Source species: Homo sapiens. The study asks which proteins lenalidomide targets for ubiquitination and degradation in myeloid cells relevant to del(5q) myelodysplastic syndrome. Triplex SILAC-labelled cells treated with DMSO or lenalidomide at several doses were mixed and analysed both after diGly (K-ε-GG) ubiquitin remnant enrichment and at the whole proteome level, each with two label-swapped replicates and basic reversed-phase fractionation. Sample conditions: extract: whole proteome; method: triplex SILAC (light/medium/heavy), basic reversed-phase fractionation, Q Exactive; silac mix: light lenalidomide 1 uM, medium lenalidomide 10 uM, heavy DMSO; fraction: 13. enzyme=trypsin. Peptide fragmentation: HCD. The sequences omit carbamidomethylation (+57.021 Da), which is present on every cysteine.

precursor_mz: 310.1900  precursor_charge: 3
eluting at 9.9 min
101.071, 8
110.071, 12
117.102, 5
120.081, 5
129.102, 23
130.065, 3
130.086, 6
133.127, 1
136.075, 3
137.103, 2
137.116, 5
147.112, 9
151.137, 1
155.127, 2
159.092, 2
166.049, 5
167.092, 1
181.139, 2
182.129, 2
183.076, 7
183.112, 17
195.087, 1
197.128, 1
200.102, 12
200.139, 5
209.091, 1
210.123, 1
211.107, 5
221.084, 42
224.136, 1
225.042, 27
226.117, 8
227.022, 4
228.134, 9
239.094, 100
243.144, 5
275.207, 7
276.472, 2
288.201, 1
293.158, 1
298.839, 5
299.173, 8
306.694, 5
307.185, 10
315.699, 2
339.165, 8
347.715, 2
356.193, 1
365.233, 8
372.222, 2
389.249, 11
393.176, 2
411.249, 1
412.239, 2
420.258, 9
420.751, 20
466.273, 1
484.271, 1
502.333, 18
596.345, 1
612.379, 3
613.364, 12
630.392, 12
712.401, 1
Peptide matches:
- AQVQLNKK - 0.99
Theoretical neutral mass: 927.5502 Da
Share of listed intensity explained: 35%
From protein: DNA topoisomerase 2-alpha (TOP2A, P11388)
Protein positions: 419-426
Neutral mass: 927.548 Da
Order not shown by the fragments: A1-Q2
Fragment annotation:
101.071, 8 "immonium Q"
110.071, 12 "?"
117.102, 5 "?"
120.081, 5 "?"
129.102, 23 "y(1)-H2O"
130.065, 3 "?"
130.086, 6 "y(1)-NH3"
133.127, 1 "?"
136.075, 3 "?"
137.103, 2 "?"
137.116, 5 "?"
147.112, 9 "y(1)"
151.137, 1 "?"
155.127, 2 "?"
159.092, 2 "?"
166.049, 5 "?"
167.092, 1 "?"
181.139, 2 "?"
182.129, 2 "?"
183.076, 7 "b(2)-NH3"
183.112, 17 "?"
195.087, 1 "?"
197.128, 1 "?"
200.102, 12 "b(2)"
200.139, 5 "?"
209.091, 1 "?"
210.123, 1 "?"
211.107, 5 "?"
221.084, 42 "?"
224.136, 1 "?"
225.042, 27 "?"
226.117, 8 "?"
227.022, 4 "?"
228.134, 9 "?"
239.094, 100 "?"
243.144, 5 "?"
275.207, 7 "y(2)"
276.472, 2 "?"
288.201, 1 "?"
293.158, 1 "?"
298.839, 5 "?"
299.173, 8 "b(3)"
306.694, 5 "?"
307.185, 10 "y(5)-NH3^2"
315.699, 2 "y(5)^2"
339.165, 8 "?"
347.715, 2 "?"
356.193, 1 "QVQ internal"
365.233, 8 "y(6)^2"
372.222, 2 "y(3)-NH3"
389.249, 11 "y(3)"
393.176, 2 "?"
411.249, 1 "?"
412.239, 2 "?"
420.258, 9 "?"
420.751, 20 "y(7)-NH3^2"
466.273, 1 "?"
484.271, 1 "?"
502.333, 18 "y(4)"
596.345, 1 "?"
612.379, 3 "?"
613.364, 12 "y(5)-NH3"
630.392, 12 "y(5)"
712.401, 1 "?"